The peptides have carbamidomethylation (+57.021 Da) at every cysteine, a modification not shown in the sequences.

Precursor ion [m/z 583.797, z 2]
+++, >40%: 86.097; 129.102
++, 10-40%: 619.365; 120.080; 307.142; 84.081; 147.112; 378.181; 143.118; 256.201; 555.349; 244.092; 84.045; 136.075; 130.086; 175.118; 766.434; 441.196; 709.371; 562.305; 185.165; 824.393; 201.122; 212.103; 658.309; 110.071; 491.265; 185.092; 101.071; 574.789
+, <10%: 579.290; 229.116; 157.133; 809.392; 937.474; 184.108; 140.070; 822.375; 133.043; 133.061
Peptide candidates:
- QTLDFAIACK - high
Modified residues: only the fixed ones; Molecular formula: C51H83N13O16S; Organism: Saccharomyces cerevisiae; Stretches of unproven order: Q1-T2
Ion assignments: 84.045 is imm. Q-NH3, 84.081 is imm. K-NH3, 86.097 is imm. L/I, 101.071 is a1, 120.080 is imm. F, 129.102 is y1-H2O, 130.086 is y1-NH3, 133.043 is imm. C(cam), 147.112 is y1, 201.122 is int(LD-CO), 212.103 is b2-H2O, 229.116 is int(LD), 307.142 is y2, 378.181 is y3, 441.196 is b4-NH3, 491.265 is y4, 562.305 is y5, 574.789 is p-H2O²⁺, 658.309 is b6-H2O, 709.371 is y6, 824.393 is y7, 937.474 is y8

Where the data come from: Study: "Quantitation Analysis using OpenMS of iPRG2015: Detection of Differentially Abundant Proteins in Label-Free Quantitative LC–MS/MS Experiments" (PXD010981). Sample species: Saccharomyces cerevisiae. Benchmark study testing how statistical analysis affects the detection of differentially abundant proteins in label-free LC-MS/MS. Four samples with a constant yeast tryptic digest background were spiked with six proteins at different known amounts, and each sample was analysed in three acquisitions. This project holds the OpenMS analysis exported to mzTab. Sample details: strain: S288c (ATCC 204508); material: tryptic digest of whole cells with spiked-in protein digests; spike-in mixture: sample 1. The protein sample was treated with trypsin for digestion. These are HCD spectra acquired on Q Exactive.